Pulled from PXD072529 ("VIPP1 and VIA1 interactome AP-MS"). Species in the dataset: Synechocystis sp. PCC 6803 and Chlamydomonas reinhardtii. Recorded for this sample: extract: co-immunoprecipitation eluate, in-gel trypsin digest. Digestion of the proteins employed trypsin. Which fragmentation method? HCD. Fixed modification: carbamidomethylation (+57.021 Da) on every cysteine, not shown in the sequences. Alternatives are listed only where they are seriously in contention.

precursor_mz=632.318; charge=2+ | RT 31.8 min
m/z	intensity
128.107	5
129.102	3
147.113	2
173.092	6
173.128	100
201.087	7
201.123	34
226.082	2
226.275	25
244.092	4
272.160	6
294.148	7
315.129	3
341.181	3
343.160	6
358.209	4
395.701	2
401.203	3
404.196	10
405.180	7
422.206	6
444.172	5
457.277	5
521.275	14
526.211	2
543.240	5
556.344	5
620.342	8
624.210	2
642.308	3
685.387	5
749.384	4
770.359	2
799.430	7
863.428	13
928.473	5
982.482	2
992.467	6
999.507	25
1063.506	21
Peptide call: TVAENEVVQM(+15.99)K - very high
Mods: oxidation on M10
Elemental formula: C52H90N14O20S
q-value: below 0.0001
Protein: ABC transporter domain-containing protein (CHLRE_11g467781v5, A0A2K3D802)
Residues: 299-309
Organism: Chlamydomonas reinhardtii
Measured neutral mass: 1262.621 Da
Residues whose order the peaks leave open: T1-V2
Identified fragments: 129.102 is y1-H2O; 147.113 is y1; 173.092 is internal AE-CO; 173.128 is a2; 201.087 is internal AE; 201.123 is b2; 226.082 is internal EN-H2O; 244.092 is internal EN; 272.160 is b3; 294.148 is y2; 315.129 is internal AEN; 343.160 is internal NEV; 358.209 is y3-CH4SO; 401.203 is b4; 404.196 is y3-H2O; 405.180 is y3-NH3; 422.206 is y3; 444.172 is internal AENE; 457.277 is y4-CH4SO; 521.275 is y4; 556.344 is y5-CH4SO; 620.342 is y5; 685.387 is y6-CH4SO; 749.384 is y6; 799.430 is y7-CH4SO; 863.428 is y7; 928.473 is y8-CH4SO; 992.467 is y8; 999.507 is y9-CH4SO; 1063.506 is y9